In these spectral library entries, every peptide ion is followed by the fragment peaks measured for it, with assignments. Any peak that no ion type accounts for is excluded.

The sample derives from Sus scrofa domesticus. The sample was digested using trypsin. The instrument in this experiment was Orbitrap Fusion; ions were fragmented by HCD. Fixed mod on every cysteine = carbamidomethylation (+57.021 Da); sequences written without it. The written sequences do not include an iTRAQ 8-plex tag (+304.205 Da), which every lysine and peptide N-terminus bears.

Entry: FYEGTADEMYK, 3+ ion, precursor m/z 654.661
136.076	55	Imm-Y
424.283	11	a1
451.314	100	y1
587.343	11	a2
614.377	60	y2
615.342	33	b2
716.388	7	a3
744.384	29	b3
801.403	22	b4
874.459	9	y4
884.439	18	b5-18
902.451	12	b5
1088.515	27	b7
1217.560	18	b8
How sure: 0.99

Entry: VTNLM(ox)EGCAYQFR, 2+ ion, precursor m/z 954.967
136.076	10	Imm-Y
158.093	10	y1-17
175.119	31	y1
305.164	10	y2-17
305.210	33	cleaved tag
322.189	7	y2
376.282	25	a1
404.276	100	b1
433.219	7	y3-17
450.246	9	y3
487.313	12	b2-18
505.324	14	b2
591.374	5	a3
613.312	9	y4
619.367	31	b3
684.349	10	y5
704.459	10	a4
732.452	19	b4
815.493	7	b5-64
844.369	6	y6
901.401	39	y7
922.965	49	precursor-64(2+)
1030.438	20	y8
1113.478	31	y9-64
1226.563	14	y10-64
1340.606	20	y11-64
1441.653	57	b10-18
1505.636	6	y12
How sure: 0.99

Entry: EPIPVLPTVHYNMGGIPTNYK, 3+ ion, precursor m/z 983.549
110.071	35	Imm-H
136.076	5	Imm-Y
169.134	10	int(PV-28)
181.097	10	int(PT-18)
183.149	6	int(PI-28)
197.129	14	int(PV)
199.108	7	int(PT)
211.144	7	int(PI)
310.212	13	int(IPV)
406.255	10	a1
407.267	6	int(PIPV)
434.250	100	b1
451.313	36	y1
531.305	13	b2
614.381	10	y2
616.392	10	a3
644.388	44	b3
694.415	7	b10(2+)
728.429	7	y3
840.515	19	b5
926.520	48	y5
953.597	27	b6
1153.634	11	y8
1250.769	7	b9
How sure: 0.90

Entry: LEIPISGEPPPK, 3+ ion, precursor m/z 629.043
145.061	5	int(SG)
167.118	6	int(PP-28)
183.149	15	int(IP-28)
187.072	4	int(GE)
195.113	7	int(PP)
211.144	7	int(IP)
227.103	3	int(EP)
274.103	5	int(SGE)
274.687	37	y2(2+)
280.166	7	int(PIS-18)
298.176	4	int(PIS)
323.213	84	y3(2+)
355.197	3	int(PISG)
371.740	37	y4(2+)
390.298	5	a1
418.292	30	b1
451.314	40	y1
484.241	5	int(PISGE)
519.340	9	a2
547.335	100	b2
548.365	80	y2
632.424	13	a3
645.420	40	y3
660.419	88	b3
742.473	33	y4
757.478	6	b4
870.557	9	b5
1014.607	4	b7
1143.652	7	b8
How sure: 0.99